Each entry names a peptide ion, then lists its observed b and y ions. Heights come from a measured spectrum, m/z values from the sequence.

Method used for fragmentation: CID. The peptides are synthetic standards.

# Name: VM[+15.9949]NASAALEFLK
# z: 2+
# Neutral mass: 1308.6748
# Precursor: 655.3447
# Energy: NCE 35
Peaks
(247.111 17) b2
(260.197 3) y2
(360.718 1) y6^2+
(361.154 14) b3
(396.237 1) y7^2+
(407.265 15) y3
(432.191 32) b4
(475.271 1) y9^2+
(519.223 6) b5
(532.293 1) y10^2+
(536.308 20) y4
(590.260 6) b6
(605.810 27) y11^2+
(649.392 9) y5
(661.297 1) b7
(720.429 24) y6
(774.381 6) b8
(791.466 27) y7
(878.498 90) y8
(903.424 7) b9
(949.535 20) y9
(1050.492 4) b10
(1063.578 100) y10
(1163.577 7) b11
(1210.614 1) y11

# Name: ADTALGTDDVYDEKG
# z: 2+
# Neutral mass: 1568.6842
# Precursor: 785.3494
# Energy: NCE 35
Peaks
(288.119 4) b3
(333.177 6) y3
(359.156 7) b4
(413.185 1) y7^2+
(448.204 16) y4
(472.240 25) b5
(521.222 1) y9^2+
(529.262 5) b6
(606.275 4) y11^2+
(611.267 30) y5
(630.309 5) b7
(641.794 3) y12^2+
(692.317 14) y13^2+
(710.336 11) y6
(745.336 4) b8
(747.833 2) b14^2+
(749.831 1) y14^2+
(825.362 9) y7
(860.363 4) b9
(940.389 21) y8
(959.432 15) b10
(1041.437 22) y9
(1098.459 100) y10
(1122.495 12) b11
(1211.543 24) y11
(1237.522 7) b12
(1282.580 4) y12
(1366.564 12) b13
(1383.627 1) y13

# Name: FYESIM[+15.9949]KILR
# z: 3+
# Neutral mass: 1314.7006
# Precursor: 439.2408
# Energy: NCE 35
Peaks
(175.119 1) y1
(201.147 1) y3^2+
(265.195 1) y4^2+
(288.203 1) y2
(311.139 10) b2
(338.712 2) y5^2+
(395.254 2) y6^2+
(401.287 1) y3
(458.218 1) b7^2+
(503.292 100) y8^2+
(514.760 1) b8^2+
(527.214 1) b4
(529.382 1) y4
(571.302 1) b9^2+
(584.823 42) y9^2+
(640.298 1) b5
(676.417 1) y5
(787.333 1) b6
(789.502 1) y6
(876.534 1) y7
(915.428 1) b7

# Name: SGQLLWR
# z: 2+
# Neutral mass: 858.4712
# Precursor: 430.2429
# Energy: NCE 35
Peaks
(145.061 7) b2
(175.119 18) y1
(273.119 37) b3
(358.216 61) y5^2+
(361.198 93) y2
(386.203 62) b4
(474.282 100) y3
(499.287 54) b5
(587.366 98) y4
(685.367 22) b6
(715.425 8) y5
(772.446 2) y6

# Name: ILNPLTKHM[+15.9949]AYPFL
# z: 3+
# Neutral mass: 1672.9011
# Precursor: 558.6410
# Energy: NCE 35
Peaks
(227.175 2) b2
(279.170 1) y2
(341.218 1) b3
(376.223 3) y3
(459.282 1) b8^2+
(532.800 1) b9^2+
(539.286 1) y4
(551.355 1) b5
(568.318 1) b10^2+
(610.324 1) y5
(618.826 1) y10^2+
(649.850 14) b11^2+
(652.403 1) b6
(667.352 4) y11^2+
(698.376 5) b12^2+
(724.374 19) y12^2+
(771.911 100) b13^2+
(780.916 2) y13^2+
(894.418 1) y7
(917.557 1) b8
(1064.592 1) b9
(1298.693 1) b11

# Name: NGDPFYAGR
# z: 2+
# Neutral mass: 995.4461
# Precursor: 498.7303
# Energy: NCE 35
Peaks
(172.072 20) b2
(175.119 1) y1
(232.140 2) y2
(287.099 33) b3
(303.178 6) y3
(307.158 1) y5^2+
(355.685 12) y6^2+
(384.151 1) b4
(413.198 3) y7^2+
(441.709 2) y8^2+
(466.241 4) y4
(531.220 2) b5
(613.309 2) y5
(694.283 3) b6
(710.362 100) y6
(765.320 2) b7
(822.342 1) b8
(825.389 5) y7
(882.410 1) y8

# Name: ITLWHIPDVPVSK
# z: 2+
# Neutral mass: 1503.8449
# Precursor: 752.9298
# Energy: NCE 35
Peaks
(215.139 1) b2
(234.145 5) y2
(328.223 3) b3
(333.213 2) y3
(427.753 1) y8^2+
(430.266 26) y4
(431.253 3) b7^2+
(496.282 8) y9^2+
(514.302 7) b4
(529.334 63) y5
(538.300 2) b9^2+
(586.827 3) b10^2+
(589.322 21) y10^2+
(636.361 1) b11^2+
(645.864 15) y11^2+
(651.361 34) b5
(696.388 23) y12^2+
(741.414 100) y7
(764.445 66) b6
(854.498 41) y8
(861.498 1) b7
(976.525 40) b8
(991.557 43) y9
(1075.594 31) b9
(1172.646 1) b10
(1177.636 8) y10
(1271.715 9) b11
(1290.720 1) y11
(1358.747 3) b12
(1391.768 1) y12

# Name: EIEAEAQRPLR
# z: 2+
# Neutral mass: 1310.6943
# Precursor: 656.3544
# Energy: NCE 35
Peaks
(243.134 3) b2
(335.211 3) y5^2+
(370.730 41) y6^2+
(372.177 2) b3
(385.256 37) y3
(435.251 2) y7^2+
(443.214 1) b4
(470.770 100) y8^2+
(512.757 2) b9^2+
(535.291 12) y9^2+
(541.357 4) y4
(569.299 3) b10^2+
(572.256 2) b5
(591.833 67) y10^2+
(643.293 2) b6
(669.415 1) y5
(740.453 6) y6
(771.352 1) b7
(869.495 2) y7
(927.453 27) b8
(940.532 3) y8
(1069.575 2) y9
(1137.590 22) b10
(1182.659 1) y10

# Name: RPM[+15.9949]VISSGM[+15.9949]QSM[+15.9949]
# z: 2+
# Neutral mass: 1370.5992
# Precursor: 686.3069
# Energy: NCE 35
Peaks
(253.085 19) y2
(254.161 7) b2
(350.694 1) b6^2+
(381.144 8) y3
(394.210 1) b7^2+
(401.197 2) b3
(422.721 1) b8^2+
(496.239 4) b9^2+
(500.265 14) b4
(528.179 7) y4
(560.268 10) b10^2+
(585.201 21) y5
(603.784 49) b11^2+
(613.349 100) b5
(672.233 16) y6
(700.381 28) b6
(759.265 60) y7
(787.413 20) b7
(844.435 11) b8
(872.349 11) y8
(971.417 2) y9
(991.470 34) b9
(1118.453 5) y10
(1119.529 48) b10
(1206.561 25) b11
(1215.505 1) y11

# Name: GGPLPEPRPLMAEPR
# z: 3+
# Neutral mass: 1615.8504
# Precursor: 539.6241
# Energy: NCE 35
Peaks
(175.119 1) y1
(201.111 1) y3^2+
(212.103 4) b3
(236.629 1) y4^2+
(272.172 2) y2
(302.150 1) y5^2+
(325.187 9) b4
(402.722 1) b8^2+
(407.218 1) y7^2+
(422.240 1) b5
(451.248 1) b9^2+
(472.251 1) y4
(485.269 1) y8^2+
(507.790 1) b10^2+
(533.795 2) y9^2+
(551.282 2) b6
(573.310 1) b11^2+
(598.316 1) y10^2+
(603.292 1) y5
(608.829 1) b12^2+
(646.843 100) y11^2+
(673.350 2) b13^2+
(703.385 2) y12^2+
(716.376 1) y6
(721.877 1) b14^2+
(751.911 1) y13^2+
(780.422 1) y14^2+
(804.436 1) b8
(813.429 1) y7
(969.530 1) y8
(1014.573 1) b10
(1145.614 1) b11
(1216.651 1) b12

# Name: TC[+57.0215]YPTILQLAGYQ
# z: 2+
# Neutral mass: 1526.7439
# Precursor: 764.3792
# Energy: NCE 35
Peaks
(262.086 2) b2
(310.140 7) y2
(367.161 11) y3
(425.149 9) b3
(438.198 13) y4
(522.202 2) b4
(551.282 15) y5
(623.249 14) b5
(679.341 49) y6
(736.333 100) b6
(792.425 65) y7
(849.417 34) b7
(905.509 14) y8
(977.476 15) b8
(1006.557 7) y9
(1090.560 14) b9
(1103.609 15) y10
(1161.597 21) b10
(1218.619 6) b11
(1381.682 10) b12

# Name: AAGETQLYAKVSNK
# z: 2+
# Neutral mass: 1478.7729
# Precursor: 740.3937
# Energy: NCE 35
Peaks
(261.156 9) y2
(329.146 7) b4
(348.188 39) y3
(405.229 1) y7^2+
(430.193 9) b5
(447.256 44) y4
(461.771 1) y8^2+
(517.269 2) b10^2+
(525.801 3) y9^2+
(558.252 20) b6
(566.803 1) b11^2+
(575.351 37) y5
(576.325 31) y10^2+
(610.320 2) b12^2+
(640.846 9) y11^2+
(646.388 57) y6
(667.341 2) b13^2+
(669.357 80) y12^2+
(671.336 23) b7
(704.875 11) y13^2+
(809.452 100) y7
(834.399 19) b8
(905.436 35) b9
(922.536 63) y8
(1033.531 26) b10
(1050.594 33) y9
(1132.600 51) b11
(1151.642 37) y10
(1219.632 15) b12
(1280.684 1) y11
(1333.675 10) b13
(1337.706 4) y12

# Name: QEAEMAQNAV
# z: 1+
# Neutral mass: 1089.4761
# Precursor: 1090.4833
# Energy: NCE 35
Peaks
(329.146 3) b3
(431.225 13) y4
(458.188 2) b4
(502.262 10) y5
(589.229 11) b5
(633.302 14) y6
(660.266 26) b6
(762.345 9) y7
(788.324 35) b7
(833.382 17) y8
(902.367 37) b8
(962.425 1) y9
(973.404 100) b9

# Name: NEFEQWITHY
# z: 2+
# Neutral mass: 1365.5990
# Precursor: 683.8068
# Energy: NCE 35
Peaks
(244.093 33) b2
(319.140 17) y2
(360.179 1) y5^2+
(391.161 42) b3
(420.188 43) y3
(424.208 1) y6^2+
(520.204 31) b4
(533.272 70) y4
(562.264 16) y8^2+
(593.270 65) b9^2+
(626.785 7) y9^2+
(648.262 22) b5
(719.351 55) y5
(834.342 34) b6
(847.410 47) y6
(947.426 27) b7
(976.452 56) y7
(1048.473 8) b8
(1123.521 100) y8
(1185.532 4) b9
(1252.563 1) y9